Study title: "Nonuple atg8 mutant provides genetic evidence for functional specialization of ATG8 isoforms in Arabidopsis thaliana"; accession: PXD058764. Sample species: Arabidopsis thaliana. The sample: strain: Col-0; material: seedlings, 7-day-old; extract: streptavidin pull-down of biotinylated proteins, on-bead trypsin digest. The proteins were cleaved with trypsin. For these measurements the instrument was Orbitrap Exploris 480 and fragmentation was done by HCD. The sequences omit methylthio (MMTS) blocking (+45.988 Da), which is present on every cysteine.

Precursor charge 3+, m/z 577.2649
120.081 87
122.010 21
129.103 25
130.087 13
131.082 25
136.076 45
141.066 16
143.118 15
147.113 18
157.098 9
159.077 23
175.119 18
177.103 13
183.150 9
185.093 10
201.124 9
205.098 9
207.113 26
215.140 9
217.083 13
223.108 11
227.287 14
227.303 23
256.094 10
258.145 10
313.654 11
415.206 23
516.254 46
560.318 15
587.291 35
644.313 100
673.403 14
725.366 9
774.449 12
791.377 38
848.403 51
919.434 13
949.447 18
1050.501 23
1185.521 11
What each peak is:
mz,ion
175.119,y1 +R
415.206,y3 +SH[+15.9949]
516.254,y4 +T
587.291,y5 +A
644.313,y6 +G
791.377,y7 +F
848.403,y8 +G
949.447,y9 +T
1050.501,y10 +T
159.077,b2 +GT
313.654,y6-18^2
141.066,b2-18
256.094,b3-18
131.082,a2
129.103,GV-28 internal
157.098,GV internal
177.103,GF-28 internal
201.124,VT internal
205.098,GF internal
217.083,TD internal
258.145,GVT internal
120.081,immonium F
136.076,immonium Y
Peptide call: GTDSYGVTTGFGATSH[+15.9949]R
Posterior probability: 75%
Close rivals: n/a